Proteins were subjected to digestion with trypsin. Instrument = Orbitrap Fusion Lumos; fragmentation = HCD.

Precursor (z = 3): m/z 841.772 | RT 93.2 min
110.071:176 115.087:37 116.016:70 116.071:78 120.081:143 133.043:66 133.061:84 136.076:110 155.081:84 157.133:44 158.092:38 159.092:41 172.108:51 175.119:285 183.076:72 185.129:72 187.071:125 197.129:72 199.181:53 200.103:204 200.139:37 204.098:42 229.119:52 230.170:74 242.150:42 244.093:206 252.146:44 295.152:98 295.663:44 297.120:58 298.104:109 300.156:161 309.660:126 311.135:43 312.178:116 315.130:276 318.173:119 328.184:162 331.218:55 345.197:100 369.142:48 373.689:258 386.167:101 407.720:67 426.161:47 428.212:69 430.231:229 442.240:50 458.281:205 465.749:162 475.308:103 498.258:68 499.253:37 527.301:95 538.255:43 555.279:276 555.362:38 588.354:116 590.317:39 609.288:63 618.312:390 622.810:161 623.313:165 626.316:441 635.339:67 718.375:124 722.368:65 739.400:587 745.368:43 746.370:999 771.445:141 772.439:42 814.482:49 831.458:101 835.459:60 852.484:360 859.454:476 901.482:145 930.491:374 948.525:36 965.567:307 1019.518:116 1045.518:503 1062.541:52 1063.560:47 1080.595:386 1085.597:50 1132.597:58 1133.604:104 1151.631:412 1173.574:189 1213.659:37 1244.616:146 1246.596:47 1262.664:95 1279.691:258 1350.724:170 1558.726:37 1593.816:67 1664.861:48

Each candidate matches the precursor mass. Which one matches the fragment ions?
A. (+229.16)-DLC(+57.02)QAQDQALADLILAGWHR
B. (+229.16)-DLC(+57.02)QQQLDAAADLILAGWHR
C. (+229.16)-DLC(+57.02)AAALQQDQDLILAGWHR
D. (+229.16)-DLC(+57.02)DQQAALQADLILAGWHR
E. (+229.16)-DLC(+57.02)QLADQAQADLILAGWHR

(+229.16)-DLC(+57.02)QLADQAQADLILAGWHR, choice E.

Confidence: near certain
Peaks accounted for:
imm H	110.071
imm C(cam)	133.043
internal LA-CO	157.133
y(1)-NH3	158.092
imm W	159.092
internal QA-CO	172.108
y(1)	175.119
internal LA	185.129
internal AD	187.071
internal QA	200.103
internal DL	229.119
tag ion	230.170
internal QL	242.150
internal DQ	244.093
y(2)-NH3	295.152
internal LAD	300.156
y(2)	312.178
internal ADQ	315.130
b(1)	345.197
internal ADQA	386.167
internal QLAD	428.212
b(2)	458.281
y(3)	498.258
y(3) iso1	499.253
y(4)-NH3	538.255
y(4)	555.279
a(3)	590.317
y(5)-NH3	609.288
b(3)	618.312
y(5)	626.316
a(4)	718.375
y(6)-NH3	722.368
y(6)	739.400
b(4)	746.370
a(5)	831.458
y(7)-NH3	835.459
y(7)	852.484
b(5)	859.454
b(6)	930.491
y(8)	965.567
b(7)	1045.518
y(9)-NH3	1063.560
y(9)	1080.595
y(10)	1151.631
b(8)	1173.574
b(9)	1244.616
y(11)-NH3	1262.664
y(11)	1279.691
y(12)	1350.724
b(12)	1558.726
y(14)	1593.816
y(15)	1664.861